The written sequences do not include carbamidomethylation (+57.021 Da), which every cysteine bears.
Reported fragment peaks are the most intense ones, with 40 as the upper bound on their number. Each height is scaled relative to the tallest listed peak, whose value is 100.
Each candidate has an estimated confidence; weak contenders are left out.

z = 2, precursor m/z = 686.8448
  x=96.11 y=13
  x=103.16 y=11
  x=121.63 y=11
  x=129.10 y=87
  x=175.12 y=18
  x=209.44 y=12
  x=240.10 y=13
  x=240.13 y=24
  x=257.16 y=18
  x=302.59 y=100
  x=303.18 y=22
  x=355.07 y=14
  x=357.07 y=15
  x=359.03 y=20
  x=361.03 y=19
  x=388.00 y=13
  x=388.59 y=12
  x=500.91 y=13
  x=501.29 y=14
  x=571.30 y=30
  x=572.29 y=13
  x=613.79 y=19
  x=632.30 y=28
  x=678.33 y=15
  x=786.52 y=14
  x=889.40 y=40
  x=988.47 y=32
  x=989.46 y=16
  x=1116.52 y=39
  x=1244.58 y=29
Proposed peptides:
#1 KQQVQEAEEQR 99%
PTMs: none
Formula: C55H93N19O22
Precursor error: +0.6 ppm
Share of listed intensity explained: 39%
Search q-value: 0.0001
Source protein: Uncharacterized protein (ASPBRDRAFT_516784, A0A1L9UPW9)
Protein positions: 225-235
Protein's organism: Aspergillus brasiliensis
Peak assignments:
175.12  y1
240.13  b2-NH3
257.16  b2
303.18  y2
613.79  y10-H2O++
632.30  y5
678.33  parent-NH3++
889.40  y7
988.47  y8
1116.52  y9
1244.58  y10

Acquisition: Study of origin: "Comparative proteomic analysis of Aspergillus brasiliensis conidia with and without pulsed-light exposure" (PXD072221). The analysed material came from Aspergillus brasiliensis CBS 101740. The sample: strain: CBS 101740; material: conidia; treatment: untreated control; dose: 0 J/cm2. Digestion protease: trypsin. Note that the instrument was Q Exactive HF.